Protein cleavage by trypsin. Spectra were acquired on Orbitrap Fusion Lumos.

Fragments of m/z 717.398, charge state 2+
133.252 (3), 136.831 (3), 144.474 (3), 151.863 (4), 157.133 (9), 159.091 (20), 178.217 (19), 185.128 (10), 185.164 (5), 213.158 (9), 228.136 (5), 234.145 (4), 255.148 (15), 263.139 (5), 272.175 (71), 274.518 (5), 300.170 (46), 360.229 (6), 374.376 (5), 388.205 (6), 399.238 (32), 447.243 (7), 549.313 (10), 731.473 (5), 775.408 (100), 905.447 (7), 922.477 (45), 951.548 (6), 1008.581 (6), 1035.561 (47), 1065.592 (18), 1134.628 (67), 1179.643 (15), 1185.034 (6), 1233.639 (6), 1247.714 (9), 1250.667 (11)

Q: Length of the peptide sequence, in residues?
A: Peptide length = 12 residues.

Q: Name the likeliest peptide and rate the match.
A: WIVLFPEGGFLR
Est. probability: 0.99

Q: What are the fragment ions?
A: imm W at 159.091, int IV-CO at 185.164, int IV at 213.158, a2 at 272.175, b2 at 300.170, int VLF at 360.229, y7++ at 388.205, b3 at 399.238, y5 at 549.313, y7 at 775.408, y8-NH3 at 905.447, y8 at 922.477, y9 at 1035.561, y10 at 1134.628, y11 at 1247.714

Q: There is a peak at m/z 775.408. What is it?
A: The peak at m/z 775.408 is the ion y7, which here means the last 7 residues (PEGGFLR), charge 1+.